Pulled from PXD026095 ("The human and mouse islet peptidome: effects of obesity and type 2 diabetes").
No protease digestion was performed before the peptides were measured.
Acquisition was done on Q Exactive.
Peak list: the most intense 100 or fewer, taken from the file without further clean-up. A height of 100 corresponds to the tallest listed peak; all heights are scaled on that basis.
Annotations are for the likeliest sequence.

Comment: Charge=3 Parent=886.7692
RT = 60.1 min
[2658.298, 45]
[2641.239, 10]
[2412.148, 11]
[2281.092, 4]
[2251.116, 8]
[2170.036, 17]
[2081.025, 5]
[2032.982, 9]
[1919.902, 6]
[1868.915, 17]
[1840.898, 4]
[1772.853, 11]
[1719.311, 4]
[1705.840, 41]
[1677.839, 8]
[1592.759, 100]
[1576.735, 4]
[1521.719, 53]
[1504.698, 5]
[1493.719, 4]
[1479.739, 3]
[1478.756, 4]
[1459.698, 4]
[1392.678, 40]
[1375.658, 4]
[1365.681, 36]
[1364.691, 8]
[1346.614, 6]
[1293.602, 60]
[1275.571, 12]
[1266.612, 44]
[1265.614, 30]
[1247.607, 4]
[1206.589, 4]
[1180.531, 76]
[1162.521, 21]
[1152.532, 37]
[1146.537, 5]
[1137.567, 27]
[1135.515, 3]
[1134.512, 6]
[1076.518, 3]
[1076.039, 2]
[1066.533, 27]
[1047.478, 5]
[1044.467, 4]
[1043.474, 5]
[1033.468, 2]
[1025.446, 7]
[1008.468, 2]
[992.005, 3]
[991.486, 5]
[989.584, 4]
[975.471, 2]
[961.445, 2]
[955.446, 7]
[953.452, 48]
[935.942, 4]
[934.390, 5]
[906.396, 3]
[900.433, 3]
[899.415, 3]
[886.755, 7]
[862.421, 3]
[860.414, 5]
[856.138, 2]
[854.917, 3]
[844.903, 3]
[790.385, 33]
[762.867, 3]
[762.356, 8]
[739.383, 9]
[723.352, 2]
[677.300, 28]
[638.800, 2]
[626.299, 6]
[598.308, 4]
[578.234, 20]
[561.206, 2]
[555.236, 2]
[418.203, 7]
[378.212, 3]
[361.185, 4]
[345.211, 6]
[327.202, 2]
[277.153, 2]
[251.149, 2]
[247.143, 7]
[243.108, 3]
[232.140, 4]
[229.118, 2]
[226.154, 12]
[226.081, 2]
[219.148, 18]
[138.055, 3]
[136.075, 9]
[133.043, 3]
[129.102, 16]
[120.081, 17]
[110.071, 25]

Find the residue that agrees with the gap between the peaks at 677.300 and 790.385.
The difference is 113.085, which corresponds to leucine or isoleucine (L/I), residue mass 113.084.

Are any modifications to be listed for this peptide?
Yes. Modification entry: carbamidomethylation on C7 and carbamidomethylation on C19.

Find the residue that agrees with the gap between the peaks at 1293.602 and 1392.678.
The step is 99.076; valine (V) has residue mass 99.068 and matches it.

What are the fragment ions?
232.140	y2 +RG
418.203	y4 +GE
578.234	y5 +C(+57.02)
677.300	y6 +V
790.385	y7 +L
953.452	y8 +Y
1066.533	y9 +L
1137.567	y10 +A
1266.612	y11 +E
1365.681	y12 +V
1478.756	y13 +L
1919.902	y17
2032.982	y18 +L
2170.036	y19 +H
2412.148	y21 +NQ
1206.589	y21^2+
247.143	b2 +FV
361.185	b3 +N
626.299	b5 +QH
739.383	b6 +L
899.415	b7 +C(+57.02)
1043.474	b9 +GS
1180.531	b10 +H
1293.602	b11 +L
1392.678	b12 +V
1521.719	b13 +E
1592.759	b14 +A
1705.840	b15 +L
1868.915	b16 +Y
991.486	b17^2+ +L
561.206	y5-NH3
1076.518	y19-H2O^2+
1247.607	y22-NH3^2+
1025.446	b9-H2O
1162.521	b10-H2O
638.800	b11-NH3^2+
1375.658	b12-NH3
1504.698	b13-NH3
844.903	b15-NH3^2+
2281.092	b20-NH3
219.148	a2
598.308	a5
1152.532	a10
1265.614	a11
1364.691	a12
1493.719	a13
1677.839	a15
1840.898	a16
229.118	internal-VE
243.108	internal-NQ
251.149	internal-HL
277.153	internal-LY
110.071	imm. H
120.081	imm. F
133.043	imm. C(cam)
136.075	imm. Y

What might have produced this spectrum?
FVNQHLC(+57.02)GSHLVEALYLVC(+57.02)GERG
Probability correct: 99%

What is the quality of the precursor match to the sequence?
Calculated m/z: 886.7687; error: +0.6 ppm.

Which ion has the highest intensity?
Ion b14 is the peak at m/z 1592.759: the first 14 residues (FVNQHLCGSHLVEA), charge 1+.